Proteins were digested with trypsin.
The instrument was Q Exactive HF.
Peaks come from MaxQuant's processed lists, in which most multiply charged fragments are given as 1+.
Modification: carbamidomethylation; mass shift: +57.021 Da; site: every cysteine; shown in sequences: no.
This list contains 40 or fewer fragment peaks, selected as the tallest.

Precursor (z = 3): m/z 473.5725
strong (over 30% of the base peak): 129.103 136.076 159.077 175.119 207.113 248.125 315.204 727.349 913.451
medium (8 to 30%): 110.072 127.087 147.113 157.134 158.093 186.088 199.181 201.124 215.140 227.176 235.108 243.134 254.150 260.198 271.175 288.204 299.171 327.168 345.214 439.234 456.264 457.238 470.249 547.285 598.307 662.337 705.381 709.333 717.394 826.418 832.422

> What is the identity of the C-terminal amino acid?
Residue: arginine (R).

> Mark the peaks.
[(175.119, "y1 +R"), (470.249, "y4 +GTH"), (598.307, "y5 +Q"), (727.349, "y6 +E"), (826.418, "y7 +V"), (913.451, "y8 +S"), (235.108, "b2 +AY"), (158.093, "y1-NH3"), (709.333, "y6-H2O"), (159.077, "GT internal"), (186.088, "QG internal"), (201.124, "LS internal"), (215.140, "TL internal"), (110.072, "H immonium"), (136.076, "Y immonium")]

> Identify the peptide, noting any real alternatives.
AYGTLSVEQGTHR
Match confidence: firm

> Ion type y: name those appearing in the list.
y1, y4, y5, y6, y7 and y8.

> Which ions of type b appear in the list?
b2.

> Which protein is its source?
Peptide chain release factor 2 (prfB, A0ABY3Z5C9), residues 198 to 210.

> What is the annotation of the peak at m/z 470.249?
m/z: 470.249 | Ion: y4 | Description: the last 4 residues (GTHR), charge 1+